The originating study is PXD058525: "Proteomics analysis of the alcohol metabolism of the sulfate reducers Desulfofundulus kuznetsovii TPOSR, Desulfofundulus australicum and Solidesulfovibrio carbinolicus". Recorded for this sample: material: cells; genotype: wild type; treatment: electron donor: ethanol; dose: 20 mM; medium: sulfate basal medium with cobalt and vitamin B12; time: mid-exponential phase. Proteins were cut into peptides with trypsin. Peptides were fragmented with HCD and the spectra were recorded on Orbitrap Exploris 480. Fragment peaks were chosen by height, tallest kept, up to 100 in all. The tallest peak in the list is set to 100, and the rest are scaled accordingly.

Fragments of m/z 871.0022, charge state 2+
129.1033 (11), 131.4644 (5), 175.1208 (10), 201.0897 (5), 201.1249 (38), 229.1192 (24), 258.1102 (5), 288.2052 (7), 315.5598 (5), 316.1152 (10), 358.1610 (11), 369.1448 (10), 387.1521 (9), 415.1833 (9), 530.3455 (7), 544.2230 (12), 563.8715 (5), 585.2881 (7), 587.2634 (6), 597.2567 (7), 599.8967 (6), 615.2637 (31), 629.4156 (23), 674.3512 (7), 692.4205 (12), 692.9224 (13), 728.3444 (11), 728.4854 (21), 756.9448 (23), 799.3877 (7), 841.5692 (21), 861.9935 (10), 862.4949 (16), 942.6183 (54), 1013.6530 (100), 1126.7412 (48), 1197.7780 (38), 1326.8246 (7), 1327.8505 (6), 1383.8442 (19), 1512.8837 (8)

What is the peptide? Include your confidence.
DIEGEALATLVVNKLR
Certainty: 99%

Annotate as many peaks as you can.
175.1208 y1; 201.0897 internal EA; 201.1249 a2; 229.1192 b2; 258.1102 internal GEA; 288.2052 y2; 316.1152 internal EGE; 358.1610 b3; 387.1521 internal EGEA; 415.1833 b4; 530.3455 y4; 544.2230 b5; 563.8715 y10^2; 597.2567 b6-18; 615.2637 b6; 629.4156 y5; 692.4205 y13^2; 692.9224 y13^2 M+1; 728.3444 b7; 728.4854 y6; 756.9448 y14^2; 799.3877 b8; 841.5692 y7; 861.9935 precursor-18^2; 862.4949 precursor-17^2; 942.6183 y8; 1013.6530 y9; 1126.7412 y10; 1197.7780 y11; 1326.8246 y12; 1383.8442 y13; 1512.8837 y14

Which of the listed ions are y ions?
y1, y2, y4, y5, y6, y7, y8, y9, y10, y11, y12, y13 and y14.

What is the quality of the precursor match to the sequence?
Calc. m/z 870.9964, error +6.7 ppm.

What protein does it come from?
Chaperonin GroEL (groL, A0A4V0YRB5, Solidesulfovibrio carbinolicus), residues 253 to 268.